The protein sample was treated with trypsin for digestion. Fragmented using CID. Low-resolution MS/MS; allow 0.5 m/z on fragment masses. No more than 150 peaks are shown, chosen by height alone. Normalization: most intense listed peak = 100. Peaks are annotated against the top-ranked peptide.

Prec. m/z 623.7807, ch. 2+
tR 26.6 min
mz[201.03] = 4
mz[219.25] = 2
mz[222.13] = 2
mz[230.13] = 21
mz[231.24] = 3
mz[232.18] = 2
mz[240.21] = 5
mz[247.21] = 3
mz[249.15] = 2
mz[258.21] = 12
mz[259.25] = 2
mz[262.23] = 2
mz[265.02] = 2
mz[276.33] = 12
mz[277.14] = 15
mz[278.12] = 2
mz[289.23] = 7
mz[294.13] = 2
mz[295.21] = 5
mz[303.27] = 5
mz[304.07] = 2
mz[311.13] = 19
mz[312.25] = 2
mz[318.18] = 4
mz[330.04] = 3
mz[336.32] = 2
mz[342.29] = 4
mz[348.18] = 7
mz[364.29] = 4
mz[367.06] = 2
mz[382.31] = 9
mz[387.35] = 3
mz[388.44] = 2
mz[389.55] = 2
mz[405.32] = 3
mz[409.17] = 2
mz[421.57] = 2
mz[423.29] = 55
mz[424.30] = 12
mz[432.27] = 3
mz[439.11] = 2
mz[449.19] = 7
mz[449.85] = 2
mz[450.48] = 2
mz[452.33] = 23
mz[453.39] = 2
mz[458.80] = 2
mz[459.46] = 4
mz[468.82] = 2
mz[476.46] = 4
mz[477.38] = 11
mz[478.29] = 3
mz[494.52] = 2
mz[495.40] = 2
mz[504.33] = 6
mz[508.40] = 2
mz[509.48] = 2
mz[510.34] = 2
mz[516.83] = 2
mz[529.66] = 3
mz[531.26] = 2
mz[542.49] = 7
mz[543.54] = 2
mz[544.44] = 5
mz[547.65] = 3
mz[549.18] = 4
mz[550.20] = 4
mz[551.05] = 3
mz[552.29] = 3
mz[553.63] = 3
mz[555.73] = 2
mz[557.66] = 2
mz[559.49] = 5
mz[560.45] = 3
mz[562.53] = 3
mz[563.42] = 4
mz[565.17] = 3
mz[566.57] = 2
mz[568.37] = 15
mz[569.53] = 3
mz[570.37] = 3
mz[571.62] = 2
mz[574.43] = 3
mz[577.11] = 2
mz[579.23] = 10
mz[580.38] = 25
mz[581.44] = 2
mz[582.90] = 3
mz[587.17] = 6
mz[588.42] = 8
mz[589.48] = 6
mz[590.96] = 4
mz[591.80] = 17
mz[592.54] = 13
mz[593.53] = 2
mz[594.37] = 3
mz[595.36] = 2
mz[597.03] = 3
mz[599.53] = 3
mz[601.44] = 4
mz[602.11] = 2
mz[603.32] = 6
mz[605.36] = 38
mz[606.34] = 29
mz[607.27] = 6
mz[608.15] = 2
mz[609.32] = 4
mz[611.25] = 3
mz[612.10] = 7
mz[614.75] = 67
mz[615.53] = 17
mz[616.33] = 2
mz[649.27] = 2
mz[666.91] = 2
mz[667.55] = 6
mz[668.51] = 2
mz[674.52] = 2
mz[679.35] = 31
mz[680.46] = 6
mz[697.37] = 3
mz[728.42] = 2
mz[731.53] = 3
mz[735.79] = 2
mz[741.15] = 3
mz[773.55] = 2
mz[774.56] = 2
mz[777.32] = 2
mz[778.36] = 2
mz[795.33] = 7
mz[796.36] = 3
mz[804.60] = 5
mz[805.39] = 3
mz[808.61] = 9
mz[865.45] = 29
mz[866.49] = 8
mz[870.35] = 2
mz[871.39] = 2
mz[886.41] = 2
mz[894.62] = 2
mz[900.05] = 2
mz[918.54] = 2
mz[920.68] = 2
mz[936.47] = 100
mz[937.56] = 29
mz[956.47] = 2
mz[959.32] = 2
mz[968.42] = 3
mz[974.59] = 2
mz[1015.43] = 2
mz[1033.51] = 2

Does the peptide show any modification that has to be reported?
Yep: oxidation on M2.

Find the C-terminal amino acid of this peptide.
R, that is, arginine.

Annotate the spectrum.
289.23 y3, 311.13 b2, 364.29 b3-H2O, 382.31 b3, 452.33 y4, 453.39 y4 iso1, 568.37 b5, 569.53 b5 iso1, 580.38 y5, 581.44 y5 iso1, 614.75 precursor-H2O++, 679.35 y6, 680.46 y6 iso1, 795.33 b7, 796.36 b7 iso1, 808.61 y7, 865.45 y8, 866.49 y8 iso1, 918.54 y9-H2O, 936.47 y9, 937.56 y9 iso1

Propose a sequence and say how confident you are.
YM[+15.9949]AGEVQYGGR (confident)

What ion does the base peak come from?
m/z 936.47: y9, the last 9 residues (AGEVQYGGR), charge 1+.